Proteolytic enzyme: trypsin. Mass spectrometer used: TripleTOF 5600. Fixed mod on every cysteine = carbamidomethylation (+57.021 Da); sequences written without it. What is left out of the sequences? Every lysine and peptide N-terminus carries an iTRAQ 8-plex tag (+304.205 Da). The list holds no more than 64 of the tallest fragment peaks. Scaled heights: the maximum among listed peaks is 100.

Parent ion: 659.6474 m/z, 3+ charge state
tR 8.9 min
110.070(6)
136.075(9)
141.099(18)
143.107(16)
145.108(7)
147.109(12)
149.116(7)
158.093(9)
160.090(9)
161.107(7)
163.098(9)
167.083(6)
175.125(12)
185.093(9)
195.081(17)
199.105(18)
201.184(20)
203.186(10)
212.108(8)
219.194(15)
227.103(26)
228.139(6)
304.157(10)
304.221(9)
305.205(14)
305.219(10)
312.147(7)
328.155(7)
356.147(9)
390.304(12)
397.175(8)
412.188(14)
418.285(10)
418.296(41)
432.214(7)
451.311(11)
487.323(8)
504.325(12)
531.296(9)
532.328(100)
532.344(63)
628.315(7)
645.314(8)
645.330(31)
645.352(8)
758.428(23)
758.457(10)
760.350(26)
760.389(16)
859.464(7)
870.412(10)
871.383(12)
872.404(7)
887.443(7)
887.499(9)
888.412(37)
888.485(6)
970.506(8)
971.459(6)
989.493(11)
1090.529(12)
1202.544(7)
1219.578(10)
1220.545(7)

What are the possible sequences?
INPEETTQDNVQER
Assignment confidence: 99%

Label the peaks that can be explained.
mz,ion
158.093,y(1)-NH3
175.125,y(1)
199.105,PE-CO internal
212.108,NP internal
227.103,PE internal
228.139,VQ internal
304.157,y(2)
356.147,PEE internal
390.304,a(1)
418.296,b(1)
432.214,y(3)
504.325,a(2)
531.296,y(4)
532.344,b(2)
628.315,y(5)-NH3
645.330,y(5)
758.428,b(4)
760.350,y(6)
870.412,y(7)-H2O
871.383,y(7)-NH3
887.499,b(5)
888.412,y(7)
970.506,b(6)-H2O
971.459,y(8)-H2O
989.493,y(8)
1090.529,y(9)
1202.544,y(10)-NH3
1219.578,y(10)

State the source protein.
Alpha-mannosidase (Ahy_A10g047800, A0A445B3J8), residues 365 to 378 (shared; other genes: 1).

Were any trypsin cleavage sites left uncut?
Missed cleavages: none.